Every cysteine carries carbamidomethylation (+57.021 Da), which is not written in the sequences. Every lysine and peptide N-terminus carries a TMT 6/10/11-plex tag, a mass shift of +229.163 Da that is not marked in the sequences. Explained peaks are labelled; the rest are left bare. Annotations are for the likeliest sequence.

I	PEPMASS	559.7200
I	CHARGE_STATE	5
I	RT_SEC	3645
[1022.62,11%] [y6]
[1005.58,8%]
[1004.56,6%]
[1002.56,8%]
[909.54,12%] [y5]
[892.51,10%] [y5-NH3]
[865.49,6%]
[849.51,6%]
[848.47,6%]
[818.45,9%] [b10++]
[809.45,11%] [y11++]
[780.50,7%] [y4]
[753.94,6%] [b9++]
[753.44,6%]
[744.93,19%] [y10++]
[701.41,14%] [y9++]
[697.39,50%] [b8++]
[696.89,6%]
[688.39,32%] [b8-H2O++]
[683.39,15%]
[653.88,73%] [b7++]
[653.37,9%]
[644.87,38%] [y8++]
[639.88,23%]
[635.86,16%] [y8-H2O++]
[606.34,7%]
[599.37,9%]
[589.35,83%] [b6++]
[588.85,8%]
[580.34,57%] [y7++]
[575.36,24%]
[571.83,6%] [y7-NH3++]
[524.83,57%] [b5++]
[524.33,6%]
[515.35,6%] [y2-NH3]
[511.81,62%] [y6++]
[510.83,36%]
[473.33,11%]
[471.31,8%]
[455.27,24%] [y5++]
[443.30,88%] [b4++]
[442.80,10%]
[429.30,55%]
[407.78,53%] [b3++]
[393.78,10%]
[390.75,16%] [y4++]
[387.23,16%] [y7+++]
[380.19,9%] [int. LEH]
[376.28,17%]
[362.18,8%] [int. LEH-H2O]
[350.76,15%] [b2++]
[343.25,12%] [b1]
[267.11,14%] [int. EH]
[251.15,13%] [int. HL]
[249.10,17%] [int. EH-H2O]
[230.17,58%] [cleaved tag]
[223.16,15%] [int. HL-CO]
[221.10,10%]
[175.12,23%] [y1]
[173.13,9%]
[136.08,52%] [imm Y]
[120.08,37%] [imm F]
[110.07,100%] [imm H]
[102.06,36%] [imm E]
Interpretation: LKNAYEESLEHLETFKR [99%]
Calculated monoisotopic mass: 2793.5634 Da
Error: +0.1 ppm
Share of listed intensity explained: 79%
Bond coverage: 14 of 16
Order not fixed by the main ion series: T14-K16

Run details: This one is from Mus musculus. Sample details: material: skeletal muscle. Proteins were subjected to digestion with trypsin. MS/MS acquired on Q Exactive HF.